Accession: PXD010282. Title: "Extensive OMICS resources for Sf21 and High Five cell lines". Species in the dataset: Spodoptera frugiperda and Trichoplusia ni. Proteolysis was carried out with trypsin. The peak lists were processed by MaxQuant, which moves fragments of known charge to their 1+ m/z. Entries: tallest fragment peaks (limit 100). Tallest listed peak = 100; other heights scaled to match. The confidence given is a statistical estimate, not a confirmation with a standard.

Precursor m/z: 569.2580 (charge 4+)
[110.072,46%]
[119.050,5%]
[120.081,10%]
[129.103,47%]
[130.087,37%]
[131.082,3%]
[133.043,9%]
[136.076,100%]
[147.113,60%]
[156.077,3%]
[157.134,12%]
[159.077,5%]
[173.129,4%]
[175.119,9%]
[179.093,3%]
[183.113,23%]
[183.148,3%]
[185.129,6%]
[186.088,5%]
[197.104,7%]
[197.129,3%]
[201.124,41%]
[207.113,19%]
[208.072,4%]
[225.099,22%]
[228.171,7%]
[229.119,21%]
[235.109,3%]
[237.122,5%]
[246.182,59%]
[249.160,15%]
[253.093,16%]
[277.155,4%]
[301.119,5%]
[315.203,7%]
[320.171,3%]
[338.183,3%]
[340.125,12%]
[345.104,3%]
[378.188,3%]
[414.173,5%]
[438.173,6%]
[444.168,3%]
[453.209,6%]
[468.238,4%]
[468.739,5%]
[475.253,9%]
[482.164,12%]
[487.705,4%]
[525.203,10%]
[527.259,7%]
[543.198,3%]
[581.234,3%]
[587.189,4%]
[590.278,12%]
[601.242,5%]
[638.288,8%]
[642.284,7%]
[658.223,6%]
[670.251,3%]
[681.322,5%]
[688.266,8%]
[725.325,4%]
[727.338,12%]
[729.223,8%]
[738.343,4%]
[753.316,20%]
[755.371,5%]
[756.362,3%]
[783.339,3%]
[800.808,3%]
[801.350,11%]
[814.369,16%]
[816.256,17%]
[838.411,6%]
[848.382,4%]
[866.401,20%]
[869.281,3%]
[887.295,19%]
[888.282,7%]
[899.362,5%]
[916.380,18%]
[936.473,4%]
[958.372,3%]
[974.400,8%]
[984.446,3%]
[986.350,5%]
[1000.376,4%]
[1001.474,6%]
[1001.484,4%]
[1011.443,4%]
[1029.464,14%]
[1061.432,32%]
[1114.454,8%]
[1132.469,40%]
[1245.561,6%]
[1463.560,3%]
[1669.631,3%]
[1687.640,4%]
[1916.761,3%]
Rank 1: LDISHDGQYIASC(+57.02)SHDNDVK [0.99]
Mods: carbamidomethylation on C13
Elemental formula: C94H144N28O36S
Monoisotopic mass: 2273.0019 Da
Precursor mass error: +0.4 ppm
Explained intensity: 69%
Backbone bonds with an ion: 14 of 19
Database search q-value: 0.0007
Source protein: WD repeat-containing protein 55 homolog (LOC118273455, A0A2H1WRE1)
Position in protein: 340-359
Residues whose order the peaks leave open: L1-D2, I3-D6, N17-D18
Ions assigned:
y1 +K	147.113
y2 +V	246.182
y4 +ND	475.253
y5 +D	590.278
y6 +H	727.338
y7 +S	814.369
y8 +C(+57.02)	974.400
y8++	487.705
y9 +S	1061.432
y10 +A	1132.469
y11 +I	1245.561
b2 +LD	229.119
b6	681.322
b7 +G	738.343
b8 +Q	866.401
b9 +Y	1029.464
y1-H2O	129.103
y1-NH3	130.087
y2-H2O	228.171
y10-H2O	1114.454
a2	201.124
a8	838.411
a9	1001.474
internal-AS-CO	131.082
internal-IA-CO	157.134
internal-AS	159.077
internal-IA	185.129
internal-GQ	186.088
internal-SH-CO	197.104
internal-SH	225.099
internal-YI-CO	249.160
internal-HD	253.093
internal-YI	277.155
internal-ISH-H2O	320.171
internal-ISH	338.183
internal-SHD	340.125
internal-DND	345.104
internal-HDGQ	438.173
internal-DISH	453.209
internal-HDND	482.164
H immonium	110.072
C(cam) immonium	133.043
Y immonium	136.076